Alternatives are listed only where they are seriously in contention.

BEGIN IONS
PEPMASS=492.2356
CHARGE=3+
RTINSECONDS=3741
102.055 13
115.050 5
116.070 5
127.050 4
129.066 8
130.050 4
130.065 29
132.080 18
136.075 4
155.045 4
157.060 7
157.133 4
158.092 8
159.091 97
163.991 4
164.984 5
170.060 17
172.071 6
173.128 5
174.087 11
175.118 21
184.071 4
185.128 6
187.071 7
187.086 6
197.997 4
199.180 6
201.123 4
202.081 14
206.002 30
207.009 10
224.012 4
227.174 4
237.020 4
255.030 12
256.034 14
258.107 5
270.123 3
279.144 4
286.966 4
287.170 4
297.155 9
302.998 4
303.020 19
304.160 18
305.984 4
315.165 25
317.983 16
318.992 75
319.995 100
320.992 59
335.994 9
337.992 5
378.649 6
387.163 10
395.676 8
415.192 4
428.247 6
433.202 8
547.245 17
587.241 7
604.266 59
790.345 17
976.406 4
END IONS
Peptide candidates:
#1 NSLIAGEWGNEER: 99%
Modifications: none | Theoretical neutral mass: 1473.6848 Da | Matched intensity: 40% | Cleavages seen: 10 of 12 | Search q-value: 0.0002 | Stretches of unproven order: N1-S2, G6-E7
Identified fragments: 159.091 = immonium W; 604.266 = y5; 315.165 = b3; 175.118 = y1; 304.160 = y2; 790.345 = y6; 547.245 = y4; 202.081 = b2; 102.055 = immonium E; 174.087 = a2; 387.163 = y6-NH3++; 297.155 = b3-H2O; 395.676 = y6++; 158.092 = y1-NH3; 433.202 = y3; 587.241 = y5-NH3; 428.247 = b4; 258.107 = internal-AGE; 976.406 = y8; 184.071 = b2-H2O; 415.192 = y3-H2O; 287.170 = a3

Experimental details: The sample was sourced from Brugia malayi. Experimental condition: material: whole worms; time: adult female; treatment: PNGase F deglycosylation in 18O water; extract: total tryptic peptides (no enrichment). Digestion: trypsin. The instrument was Q Exactive, and the fragmentation method was HCD.